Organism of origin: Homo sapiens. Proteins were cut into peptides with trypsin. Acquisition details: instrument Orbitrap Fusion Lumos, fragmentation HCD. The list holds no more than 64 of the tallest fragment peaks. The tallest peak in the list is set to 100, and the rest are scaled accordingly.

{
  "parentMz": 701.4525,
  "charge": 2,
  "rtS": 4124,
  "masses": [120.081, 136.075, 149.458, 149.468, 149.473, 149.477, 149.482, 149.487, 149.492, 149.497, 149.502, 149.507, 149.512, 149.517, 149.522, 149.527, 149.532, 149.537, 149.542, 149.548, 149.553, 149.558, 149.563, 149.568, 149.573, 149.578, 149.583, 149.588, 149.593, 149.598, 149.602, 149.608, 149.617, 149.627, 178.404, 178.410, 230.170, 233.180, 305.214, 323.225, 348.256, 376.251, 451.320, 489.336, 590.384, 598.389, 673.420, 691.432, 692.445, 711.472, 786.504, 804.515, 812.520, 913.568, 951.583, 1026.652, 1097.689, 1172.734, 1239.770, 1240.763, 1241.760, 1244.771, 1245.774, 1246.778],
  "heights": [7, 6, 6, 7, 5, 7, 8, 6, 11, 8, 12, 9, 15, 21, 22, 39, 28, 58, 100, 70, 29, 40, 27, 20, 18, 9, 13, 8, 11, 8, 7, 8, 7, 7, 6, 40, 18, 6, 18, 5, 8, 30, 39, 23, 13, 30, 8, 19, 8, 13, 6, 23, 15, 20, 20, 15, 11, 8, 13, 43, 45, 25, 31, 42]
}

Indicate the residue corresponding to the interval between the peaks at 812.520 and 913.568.
The gap equals 101.048 and corresponds to threonine (T), which has a residue mass of 101.048.

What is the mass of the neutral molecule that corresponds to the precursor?
1400.890 Da. Working: subtract the proton mass 1.00728 from the m/z, then multiply by 2.

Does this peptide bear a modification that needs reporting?
Yes. To be listed: a TMTpro tag on the N-terminus and a TMTpro tag on K7.

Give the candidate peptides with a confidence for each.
{"[+304.2071]-ALTTLFK[+304.2071]": 0.99}

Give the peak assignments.
120.081 → imm. F
305.214 → tag ion
348.256 → a1
376.251 → b1
451.320 → y1
489.336 → b2
590.384 → b3
598.389 → y2
673.420 → b4-H2O
691.432 → b4
692.445 → p-H2O++
711.472 → y3
786.504 → b5-H2O
804.515 → b5
812.520 → y4
913.568 → y5
951.583 → b6
1026.652 → y6